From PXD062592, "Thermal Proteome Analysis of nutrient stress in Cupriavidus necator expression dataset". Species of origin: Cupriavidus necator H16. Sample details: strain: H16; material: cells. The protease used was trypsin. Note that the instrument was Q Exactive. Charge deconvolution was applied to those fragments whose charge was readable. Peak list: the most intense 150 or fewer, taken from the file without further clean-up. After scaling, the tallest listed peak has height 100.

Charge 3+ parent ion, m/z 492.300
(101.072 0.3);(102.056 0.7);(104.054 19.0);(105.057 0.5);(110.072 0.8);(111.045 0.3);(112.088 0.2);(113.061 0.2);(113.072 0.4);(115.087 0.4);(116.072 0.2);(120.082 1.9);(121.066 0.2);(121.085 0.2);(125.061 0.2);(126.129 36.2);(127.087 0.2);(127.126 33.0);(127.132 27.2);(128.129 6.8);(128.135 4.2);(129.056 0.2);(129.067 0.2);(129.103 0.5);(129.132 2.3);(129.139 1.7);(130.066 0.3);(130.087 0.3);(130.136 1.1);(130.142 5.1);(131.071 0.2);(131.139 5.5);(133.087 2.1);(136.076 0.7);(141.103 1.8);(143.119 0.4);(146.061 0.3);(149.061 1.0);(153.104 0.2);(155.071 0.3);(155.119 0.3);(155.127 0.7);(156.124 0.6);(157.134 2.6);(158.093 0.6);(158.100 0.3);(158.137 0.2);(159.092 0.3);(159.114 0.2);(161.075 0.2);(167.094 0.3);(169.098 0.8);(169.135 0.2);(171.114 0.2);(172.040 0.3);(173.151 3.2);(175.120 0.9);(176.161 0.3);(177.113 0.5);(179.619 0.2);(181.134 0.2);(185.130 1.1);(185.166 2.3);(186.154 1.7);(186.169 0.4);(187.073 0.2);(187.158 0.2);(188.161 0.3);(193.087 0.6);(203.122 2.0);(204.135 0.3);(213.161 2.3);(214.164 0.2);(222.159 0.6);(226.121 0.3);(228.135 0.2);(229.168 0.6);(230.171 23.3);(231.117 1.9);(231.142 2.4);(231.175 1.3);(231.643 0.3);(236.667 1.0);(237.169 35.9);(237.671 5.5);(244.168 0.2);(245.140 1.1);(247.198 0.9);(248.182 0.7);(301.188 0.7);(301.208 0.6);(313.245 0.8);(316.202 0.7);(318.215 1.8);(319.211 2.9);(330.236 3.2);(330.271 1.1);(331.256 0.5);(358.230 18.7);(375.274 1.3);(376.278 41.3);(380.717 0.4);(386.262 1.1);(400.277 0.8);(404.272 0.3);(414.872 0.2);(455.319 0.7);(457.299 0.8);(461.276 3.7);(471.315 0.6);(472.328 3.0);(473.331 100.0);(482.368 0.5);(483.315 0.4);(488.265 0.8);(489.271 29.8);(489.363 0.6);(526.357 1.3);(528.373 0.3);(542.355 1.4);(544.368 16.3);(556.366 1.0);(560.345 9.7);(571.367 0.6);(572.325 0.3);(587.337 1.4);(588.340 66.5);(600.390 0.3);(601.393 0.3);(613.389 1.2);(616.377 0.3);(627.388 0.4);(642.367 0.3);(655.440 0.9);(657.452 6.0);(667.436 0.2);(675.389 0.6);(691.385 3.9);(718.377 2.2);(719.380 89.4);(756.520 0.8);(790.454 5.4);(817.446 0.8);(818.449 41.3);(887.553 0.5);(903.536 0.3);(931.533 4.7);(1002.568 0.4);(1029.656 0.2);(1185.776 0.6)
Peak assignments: 473.33 y2; 719.38 b4; 588.34 b3; 376.28 y1; 818.45 b5; 126.13 reporter ion; 237.17 y2++; 127.13 reporter ion; 489.27 b2; 127.13 reporter ion; 230.17 tag ion; 104.05 immonium M; 358.23 b1; 544.37 y3; 560.35 a3; 128.13 reporter ion; 657.45 y4; 131.14 reporter ion; 237.67 y2++ isotope; 790.45 a5; 130.14 reporter ion; 931.53 b6; 128.14 reporter ion; 691.39 a4; 461.28 a2; 330.24 a1; 157.13 internal LA-CO; 213.16 internal VL; 129.13 reporter ion; 185.17 internal VL-CO; 203.12 internal MV-CO; 231.12 internal MV; 141.10 internal AP-CO; 129.14 reporter ion; 231.18 tag ion isotope; 526.36 y3-H2O; 130.14 reporter ion; 185.13 internal LA; 169.10 internal AP; 756.52 y5; 455.32 y2-H2O; 105.06 immonium M isotope; 1002.57 b7; 186.17 internal VL-CO isotope; 903.54 a6; 101.07 immonium Q; 214.16 internal VL isotope; 158.14 internal LA-CO isotope
Proposed sequence: [TMT6plex]-QMVMVLAPK[TMT6plex]
Assignment confidence: 0.99
Modified residues: a TMT 6/10/11-plex tag on the N-terminus and a TMT 6/10/11-plex tag on K9
Calculated monoisotopic mass: 1473.8817 Da
Backbone bonds with an ion: 8 of 8
Taxon: Cupriavidus necator
Measured neutral mass: 1473.878 Da
Stretches of unproven order: none